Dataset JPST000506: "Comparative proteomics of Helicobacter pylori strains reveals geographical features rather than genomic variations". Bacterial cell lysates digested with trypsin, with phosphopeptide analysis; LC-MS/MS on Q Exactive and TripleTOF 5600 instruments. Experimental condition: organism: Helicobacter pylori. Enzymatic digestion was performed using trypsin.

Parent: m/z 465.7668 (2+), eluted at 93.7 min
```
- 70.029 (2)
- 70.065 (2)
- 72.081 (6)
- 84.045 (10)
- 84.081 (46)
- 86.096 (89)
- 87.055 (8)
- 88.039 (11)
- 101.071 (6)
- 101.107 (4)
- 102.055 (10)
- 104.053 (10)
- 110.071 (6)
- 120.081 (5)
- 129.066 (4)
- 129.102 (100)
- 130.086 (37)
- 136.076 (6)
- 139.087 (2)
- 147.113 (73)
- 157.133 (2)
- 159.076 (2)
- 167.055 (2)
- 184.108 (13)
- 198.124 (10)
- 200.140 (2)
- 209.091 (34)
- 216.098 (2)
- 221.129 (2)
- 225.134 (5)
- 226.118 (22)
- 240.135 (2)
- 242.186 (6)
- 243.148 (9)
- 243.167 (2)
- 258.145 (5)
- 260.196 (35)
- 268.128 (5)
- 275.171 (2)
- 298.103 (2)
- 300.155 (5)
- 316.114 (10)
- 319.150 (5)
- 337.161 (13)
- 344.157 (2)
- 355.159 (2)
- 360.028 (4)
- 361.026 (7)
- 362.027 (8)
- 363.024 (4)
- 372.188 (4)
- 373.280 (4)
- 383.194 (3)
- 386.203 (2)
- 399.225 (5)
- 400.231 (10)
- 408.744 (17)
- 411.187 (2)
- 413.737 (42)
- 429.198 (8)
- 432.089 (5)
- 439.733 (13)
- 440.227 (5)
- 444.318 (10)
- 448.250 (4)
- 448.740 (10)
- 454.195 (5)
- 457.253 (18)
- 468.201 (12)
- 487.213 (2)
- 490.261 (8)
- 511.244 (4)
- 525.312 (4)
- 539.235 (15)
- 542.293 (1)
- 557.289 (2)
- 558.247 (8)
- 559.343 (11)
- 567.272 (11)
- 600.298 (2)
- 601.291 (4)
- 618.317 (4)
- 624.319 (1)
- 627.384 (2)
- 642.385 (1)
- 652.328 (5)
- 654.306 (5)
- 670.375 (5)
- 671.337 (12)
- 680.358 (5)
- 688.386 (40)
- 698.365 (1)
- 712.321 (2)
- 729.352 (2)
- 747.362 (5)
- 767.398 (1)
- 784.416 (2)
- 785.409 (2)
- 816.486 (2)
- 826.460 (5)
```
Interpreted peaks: 147.113 -> y1+ +K | 260.196 -> y2+ +L | 373.280 -> y3+ +I | 444.318 -> y4+ +A | 559.343 -> y5+ +D | 688.386 -> y6+ +E | 816.486 -> y7+ +K | 408.744 -> y7++ | 243.148 -> b2+ +NK | 372.188 -> b3+ +E | 487.213 -> b4+ +D | 558.247 -> b5+ +A | 671.337 -> b6+ +I | 784.416 -> b7+ +L | 129.102 -> y1-H2O+ | 130.086 -> y1-NH3+ | 242.186 -> y2-H2O+ | 243.167 -> y2-NH3+ | 670.375 -> y6-H2O+ | 400.231 -> y7-NH3++ | 225.134 -> b2-H2O+ | 226.118 -> b2-NH3+ | 355.159 -> b3-NH3+ | 654.306 -> b6-NH3+ | 767.398 -> b7-NH3+ | 87.055 -> a1+ | 457.253 -> p-NH3++ | 240.135 -> int KE-H2O | 258.145 -> int KE | 298.103 -> int EDA-H2O | 300.155 -> int DAI | 316.114 -> int EDA | 429.198 -> int EDAI | 84.045 -> imm(E-H2O) | 84.081 -> imm(K-NH3) | 86.096 -> imm(L/I) | 88.039 -> imm(D) | 101.107 -> imm(K) | 102.055 -> imm(E)
Best match: NKEDAILK [near certain, 99%]
Modified residues: none
Formula: C40H71N11O14
Calculated mass: 929.5182 Da
Precursor mass error: +0.9 ppm
Backbone bonds with an ion: 7 of 7
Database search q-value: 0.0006
Observed mass: 929.519 Da